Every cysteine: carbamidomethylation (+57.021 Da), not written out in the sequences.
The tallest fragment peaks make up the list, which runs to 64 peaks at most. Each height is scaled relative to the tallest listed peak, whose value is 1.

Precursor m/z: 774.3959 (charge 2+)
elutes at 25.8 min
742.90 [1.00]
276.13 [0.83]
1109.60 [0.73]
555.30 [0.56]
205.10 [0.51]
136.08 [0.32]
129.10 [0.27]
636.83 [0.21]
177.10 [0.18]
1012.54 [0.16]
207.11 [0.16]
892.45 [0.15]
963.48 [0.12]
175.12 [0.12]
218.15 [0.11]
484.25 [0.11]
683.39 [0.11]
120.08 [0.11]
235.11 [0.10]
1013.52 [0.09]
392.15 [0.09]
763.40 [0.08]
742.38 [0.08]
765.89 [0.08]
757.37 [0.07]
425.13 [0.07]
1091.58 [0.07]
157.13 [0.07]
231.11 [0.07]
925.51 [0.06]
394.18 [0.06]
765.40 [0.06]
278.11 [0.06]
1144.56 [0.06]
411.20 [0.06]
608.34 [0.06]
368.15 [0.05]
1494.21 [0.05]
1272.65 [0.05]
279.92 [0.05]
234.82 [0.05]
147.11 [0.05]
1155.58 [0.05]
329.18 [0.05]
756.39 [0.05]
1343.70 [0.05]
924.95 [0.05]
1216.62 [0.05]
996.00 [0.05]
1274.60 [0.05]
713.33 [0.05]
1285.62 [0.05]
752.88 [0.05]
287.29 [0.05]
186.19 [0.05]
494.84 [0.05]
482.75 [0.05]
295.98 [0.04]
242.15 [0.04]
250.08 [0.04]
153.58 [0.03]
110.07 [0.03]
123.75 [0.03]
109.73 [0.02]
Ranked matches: {"GFAYPSELKAHEAK": "very strong, 99%"}
Modified residues: none | Chemical formula: C71H106N18O21 | Precursor mass error: -0.5 ppm | Bonds covered: 9 of 13 | Neutral mass: 1546.777 Da
Assigned peaks:
276.13  b3+
1109.60  y10+
205.10  b2+
136.08  imm. Y
129.10  y1-H2O+
636.83  y11++
177.10  a2+
1012.54  y9+
207.11  internal-AY-CO
218.15  y2+
484.25  y4+
683.39  y6+
120.08  imm. F
235.11  internal-AY
765.89  p-NH3++
1091.58  y10-H2O+
925.51  y8+
765.40  p-H2O++
1272.65  y11+
147.11  y1+
329.18  y3-H2O+
1343.70  y12+
110.07  imm. H

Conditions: Conditions of this sample: run type: standard. Precursors were fragmented using HCD. Sample: chemically synthesised peptides.